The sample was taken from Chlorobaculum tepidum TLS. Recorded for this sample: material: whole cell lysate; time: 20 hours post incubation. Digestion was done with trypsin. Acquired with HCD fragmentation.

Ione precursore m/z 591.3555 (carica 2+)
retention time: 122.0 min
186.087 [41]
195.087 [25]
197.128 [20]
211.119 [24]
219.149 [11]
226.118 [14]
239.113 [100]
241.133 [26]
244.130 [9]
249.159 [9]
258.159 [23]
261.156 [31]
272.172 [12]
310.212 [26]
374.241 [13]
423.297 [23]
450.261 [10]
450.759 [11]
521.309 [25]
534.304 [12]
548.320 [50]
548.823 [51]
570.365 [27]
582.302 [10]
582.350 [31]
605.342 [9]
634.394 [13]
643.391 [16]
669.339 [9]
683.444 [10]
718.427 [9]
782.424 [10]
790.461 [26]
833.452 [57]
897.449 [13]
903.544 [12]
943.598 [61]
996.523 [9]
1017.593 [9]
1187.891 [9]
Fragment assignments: 261.156 is y2; 374.241 is y3; 521.309 is y4; 634.394 is y5; 943.598 is y8; 239.113 is b2; 548.320 is b5; 244.130 is y2-17; 643.391 is b6-18; 790.461 is b7-18; 903.544 is b8-18; 1017.593 is b9-18; 211.119 is a2; 582.350 is p-18^2; 197.128 is internal PV; 310.212 is internal PVI; 423.297 is internal PVII; 570.365 is internal PVIIF
Suggested sequence: HTPVIIFINK [99%]
Explained intensity: 57% | Bond coverage: 5 of 9 | Source protein: Peptide chain release factor 3 (prfC, Q8KE72) | Location: 131-140 | Organism: Chlorobaculum tepidum
Probable second peptide in the scan: WVDIALYM(ox)R (2+, m/z 591.80): 669.339 is y5; 782.424 is y6; 897.449 is y7; 996.523 is y8